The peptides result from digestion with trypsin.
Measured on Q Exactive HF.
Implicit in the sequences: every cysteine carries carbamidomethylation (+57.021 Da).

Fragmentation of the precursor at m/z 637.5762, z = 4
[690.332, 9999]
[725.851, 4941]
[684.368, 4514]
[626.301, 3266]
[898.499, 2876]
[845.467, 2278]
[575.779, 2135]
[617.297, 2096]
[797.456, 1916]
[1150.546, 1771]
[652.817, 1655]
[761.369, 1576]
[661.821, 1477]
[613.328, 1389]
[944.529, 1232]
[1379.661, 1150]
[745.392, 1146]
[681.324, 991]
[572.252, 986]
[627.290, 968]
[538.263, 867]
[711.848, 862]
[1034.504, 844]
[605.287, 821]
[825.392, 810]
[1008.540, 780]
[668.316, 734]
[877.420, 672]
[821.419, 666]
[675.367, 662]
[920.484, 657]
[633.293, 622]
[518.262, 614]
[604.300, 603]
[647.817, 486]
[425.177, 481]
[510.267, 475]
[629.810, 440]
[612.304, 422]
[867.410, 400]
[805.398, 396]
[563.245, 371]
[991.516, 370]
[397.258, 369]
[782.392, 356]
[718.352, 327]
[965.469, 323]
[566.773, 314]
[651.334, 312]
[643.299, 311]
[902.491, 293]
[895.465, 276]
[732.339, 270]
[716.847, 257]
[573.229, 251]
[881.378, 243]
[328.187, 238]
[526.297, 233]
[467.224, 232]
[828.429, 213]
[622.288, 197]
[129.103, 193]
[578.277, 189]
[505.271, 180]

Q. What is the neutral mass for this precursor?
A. It comes to 2546.276 Da, via (m/z − 1.00728) × 4.

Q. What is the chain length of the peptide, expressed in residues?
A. Its length is 24 residues.

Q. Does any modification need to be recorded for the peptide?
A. The answer is no.

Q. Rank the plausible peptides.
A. LGVHREEVDDTAGAAQTIASEHLK
Probability: 99%

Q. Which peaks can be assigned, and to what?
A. b13^2 at 690.33, b14^2 at 725.85, y6 at 684.37, b11^2 at 626.30, y8 at 898.50, b10^2 at 575.78, b11-H2O^2 at 617.30, y7 at 797.46, b10 at 1150.55, b12-H2O^2 at 652.82, b15^2 at 761.37, b12^2 at 661.82, y5 at 613.33, b13 at 1379.66, b13-H2O^2 at 681.32, b16^2 at 825.39, y9-H2O at 1008.54, b7 at 821.42, b6-NH3 at 675.37, b8 at 920.48, b9^2 at 518.26, internal ASEH at 425.18, b17-NH3^2 at 867.41, y16-H2O^2 at 805.40, y3 at 397.26, b10-H2O^2 at 566.77, b8-H2O at 902.49, b14-H2O^2 at 716.85, y4 at 526.30, internal SEHL at 467.22, y1-H2O at 129.10, y9-NH3^2 at 505.27

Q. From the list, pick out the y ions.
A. y3, y4, y5, y6, y7 and y8.

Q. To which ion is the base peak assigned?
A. That's b13^2 at m/z 690.332, in other words the first 13 residues (LGVHREEVDDTAG), charge 2+.

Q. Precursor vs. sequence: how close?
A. The mass error is +1.3 ppm, as the calculated m/z is 637.5754.